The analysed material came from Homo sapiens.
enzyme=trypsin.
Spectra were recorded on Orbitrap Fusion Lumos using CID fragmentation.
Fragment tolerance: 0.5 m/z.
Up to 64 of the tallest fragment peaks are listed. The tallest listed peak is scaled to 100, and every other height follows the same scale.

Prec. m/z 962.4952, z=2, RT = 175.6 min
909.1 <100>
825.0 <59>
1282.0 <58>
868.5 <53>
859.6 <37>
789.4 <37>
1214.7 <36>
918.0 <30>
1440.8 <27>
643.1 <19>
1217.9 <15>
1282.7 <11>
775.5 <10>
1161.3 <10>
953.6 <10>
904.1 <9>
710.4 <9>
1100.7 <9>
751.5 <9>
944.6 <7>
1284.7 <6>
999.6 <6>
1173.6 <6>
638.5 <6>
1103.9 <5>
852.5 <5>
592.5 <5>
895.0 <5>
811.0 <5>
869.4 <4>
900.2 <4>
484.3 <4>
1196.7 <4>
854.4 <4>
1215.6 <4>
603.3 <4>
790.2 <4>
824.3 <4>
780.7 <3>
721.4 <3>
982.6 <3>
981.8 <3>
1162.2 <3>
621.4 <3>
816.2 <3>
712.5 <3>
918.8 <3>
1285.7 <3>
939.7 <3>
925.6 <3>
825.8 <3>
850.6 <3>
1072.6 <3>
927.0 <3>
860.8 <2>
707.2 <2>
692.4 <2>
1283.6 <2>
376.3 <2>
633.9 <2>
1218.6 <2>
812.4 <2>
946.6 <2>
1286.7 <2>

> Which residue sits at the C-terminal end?
Alanine, symbol A.

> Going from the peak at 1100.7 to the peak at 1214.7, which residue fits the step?
Taking the difference yields 114.0, in agreement with asparagine (N), residue mass 114.0.

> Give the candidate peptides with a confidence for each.
1) (+229.16)-GFGFITFTNPEHASVA (confidence 99%)

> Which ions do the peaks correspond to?
484.3 = y5, 638.5 = b4, 692.4 = y7-H2O, 710.4 = y7, 751.5 = b5, 789.4 = b12^2, 825.0 = b13^2, 852.5 = b6, 868.5 = b14^2, 909.1 = b15-H2O^2, 918.0 = b15^2, 925.6 = y9, 953.6 = precursor-H2O^2, 999.6 = b7, 1100.7 = b8, 1173.6 = y11, 1196.7 = b9-H2O, 1214.7 = b9, 1215.6 = b9+i, 1440.8 = b11